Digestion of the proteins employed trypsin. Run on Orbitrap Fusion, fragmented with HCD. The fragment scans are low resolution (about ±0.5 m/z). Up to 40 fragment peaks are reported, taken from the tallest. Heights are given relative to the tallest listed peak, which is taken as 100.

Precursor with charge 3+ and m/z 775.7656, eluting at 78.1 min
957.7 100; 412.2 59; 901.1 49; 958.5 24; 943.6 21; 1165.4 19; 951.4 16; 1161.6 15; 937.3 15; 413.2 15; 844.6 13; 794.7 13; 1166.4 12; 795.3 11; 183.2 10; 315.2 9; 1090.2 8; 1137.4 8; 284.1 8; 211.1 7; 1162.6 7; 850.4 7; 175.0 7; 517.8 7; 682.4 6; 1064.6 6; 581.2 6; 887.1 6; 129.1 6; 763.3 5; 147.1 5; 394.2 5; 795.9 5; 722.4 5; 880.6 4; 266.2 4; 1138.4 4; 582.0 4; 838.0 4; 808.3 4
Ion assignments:
m/z 129.1: y1-H2O
m/z 147.1: y1
m/z 315.2: y3
m/z 394.2: y4-H2O
m/z 412.2: y4
m/z 413.2: y4 iso1
m/z 682.4: y12++
m/z 794.7: b13++
m/z 844.6: b14++
m/z 901.1: b15++
m/z 957.7: b16++
m/z 1090.2: b19++
Call: YRAEELAEERILDVLIPPAK (confidence 0.90)
Mods: none; Calculated monoisotopic mass: 2324.2740 Da; Precursor error: +0.4 ppm; Precursor neutral mass: 2324.275 Da; Stretches of unproven order: Y1-E8, E9-D13, P18-A19